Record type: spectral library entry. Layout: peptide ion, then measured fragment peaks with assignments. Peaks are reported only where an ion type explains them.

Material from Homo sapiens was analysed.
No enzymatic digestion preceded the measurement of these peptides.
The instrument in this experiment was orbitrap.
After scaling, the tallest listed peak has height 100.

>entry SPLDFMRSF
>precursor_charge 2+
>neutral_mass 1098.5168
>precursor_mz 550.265
| Peak m/z | height % | assignment |
| --- | --- | --- |
| 120.081 | 48.1 | Imm-F |
| 157.097 | 48.5 | a2 |
| 166.086 | 21.3 | y1 |
| 183.149 | 25.2 | internal PL-CO |
| 185.092 | 26.6 | b2 |
| 211.144 | 5.6 | internal PL |
| 235.108 | 6.2 | y2-H2O |
| 253.119 | 9.5 | y2 |
| 263.103 | 5.9 | internal DF |
| 280.166 | 9.8 | b3-H2O |
| 326.171 | 8.7 | internal PLD |
| 392.193 | 8.4 | y3-NH3 |
| 409.222 | 5.8 | y3 |
| 540.260 | 19.7 | y4 |
| 687.328 | 73.2 | y5 |
| 802.355 | 100.0 | y6 |
| 915.439 | 86.2 | y7 |
| 1012.488 | 8.9 | y8 |
Est. probability: 99%

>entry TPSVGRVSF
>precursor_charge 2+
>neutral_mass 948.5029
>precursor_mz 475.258
| Peak m/z | height % | assignment |
| --- | --- | --- |
| 120.081 | 35.1 | Imm-F |
| 129.102 | 16.3 | internal VG-CO |
| 157.097 | 13.1 | internal VG |
| 166.086 | 10.4 | y1 |
| 171.113 | 18.7 | a2 |
| 185.092 | 7.2 | internal PS |
| 199.107 | 6.5 | b2 |
| 268.130 | 4.7 | b3-H2O |
| 565.309 | 20.4 | y5 |
| 664.377 | 30.9 | y6 |
| 733.398 | 5.7 | y7-H2O |
| 751.409 | 100.0 | y7 |
| 848.462 | 21.4 | y8 |
Est. probability: 99%